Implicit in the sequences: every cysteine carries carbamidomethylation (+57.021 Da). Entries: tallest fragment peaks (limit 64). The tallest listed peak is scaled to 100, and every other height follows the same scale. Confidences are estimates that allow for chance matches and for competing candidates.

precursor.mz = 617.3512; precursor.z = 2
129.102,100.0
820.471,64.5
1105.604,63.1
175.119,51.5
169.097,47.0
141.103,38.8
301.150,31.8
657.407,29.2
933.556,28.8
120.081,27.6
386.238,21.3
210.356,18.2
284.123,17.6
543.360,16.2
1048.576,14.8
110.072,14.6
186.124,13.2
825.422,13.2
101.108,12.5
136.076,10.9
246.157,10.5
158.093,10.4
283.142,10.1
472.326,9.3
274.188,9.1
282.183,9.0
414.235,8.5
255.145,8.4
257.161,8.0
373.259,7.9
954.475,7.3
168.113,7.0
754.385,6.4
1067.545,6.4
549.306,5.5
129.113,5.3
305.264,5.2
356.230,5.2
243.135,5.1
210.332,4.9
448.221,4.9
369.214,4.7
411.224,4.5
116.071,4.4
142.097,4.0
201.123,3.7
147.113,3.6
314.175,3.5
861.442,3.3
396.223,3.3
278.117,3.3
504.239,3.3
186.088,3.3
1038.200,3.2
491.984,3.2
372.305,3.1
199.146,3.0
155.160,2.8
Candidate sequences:
- KGDIYNAVVVR, probability 99%
Modifications: none | Elemental formula: C55H92N16O16 | Calculated monoisotopic mass: 1232.6877 Da | Intensity explained: 62% | Cleavages seen: 10 of 10 | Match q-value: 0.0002 | Observed mass: 1232.688 Da | Order not fixed by the main ion series: none
Peak assignments: y7 at 820.47, y10 at 1105.60, y1 at 175.12, b2-NH3 at 169.10, b3 at 301.15, y6 at 657.41, y8 at 933.56, a4 at 386.24, b3-NH3 at 284.12, y5 at 543.36, y9 at 1048.58, b2 at 186.12, a1 at 101.11, imm. Y at 136.08, y1-NH3 at 158.09, b3-H2O at 283.14, y4 at 472.33, y2 at 274.19, b4 at 414.24, y2-NH3 at 257.16, y3 at 373.26, b2-H2O at 168.11, imm. R at 129.11, y3-NH3 at 356.23, YNAV internal at 448.22, b8 at 861.44, b4-H2O at 396.22, YN internal at 278.12, NA internal at 186.09, VV internal at 199.15

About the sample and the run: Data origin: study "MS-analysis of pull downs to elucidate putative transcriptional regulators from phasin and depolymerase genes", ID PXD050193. Organism(s): Cupriavidus necator H16. Sample details: strain: Re2058/pCB113 (derived from H16); material: promoter pull-down eluate from crude protein extract; medium: mineral salts medium with canola oil and urea; treatment: promoter DNA pull-down. The proteins were cleaved with trypsin. Mass spectrometer used: Q Exactive HF. Multiply charged fragments may be listed at their singly charged m/z, since the data were charge-deconvoluted.